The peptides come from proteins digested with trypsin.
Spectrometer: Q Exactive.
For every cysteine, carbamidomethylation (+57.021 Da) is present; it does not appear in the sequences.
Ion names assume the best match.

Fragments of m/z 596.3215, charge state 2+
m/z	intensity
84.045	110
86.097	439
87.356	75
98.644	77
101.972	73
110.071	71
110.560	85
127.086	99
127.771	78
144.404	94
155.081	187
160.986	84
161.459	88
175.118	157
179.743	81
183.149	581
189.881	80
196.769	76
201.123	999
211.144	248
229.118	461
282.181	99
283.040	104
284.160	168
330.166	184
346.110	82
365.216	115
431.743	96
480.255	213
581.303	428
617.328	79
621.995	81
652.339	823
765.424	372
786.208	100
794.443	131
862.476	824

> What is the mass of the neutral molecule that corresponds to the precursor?
From (m/z − 1.00728) × 2 we get 1190.628 Da.

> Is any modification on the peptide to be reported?
No modifications to list.

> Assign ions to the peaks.
201.12: a2+; 862.48: y8+; 652.34: y6+; 183.15: int. PL-CO; 229.12: b2+; 86.10: imm L/I; 581.30: y5+; 765.42: y7+; 211.14: int. PL; 480.26: y4+; 330.17: b3+; 175.12: y1+; 282.18: int. PLA; 431.74: y8++; 617.33: int. PLATAY

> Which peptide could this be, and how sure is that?
DLTPLATAYAR - 0.99

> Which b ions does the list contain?
b2 and b3.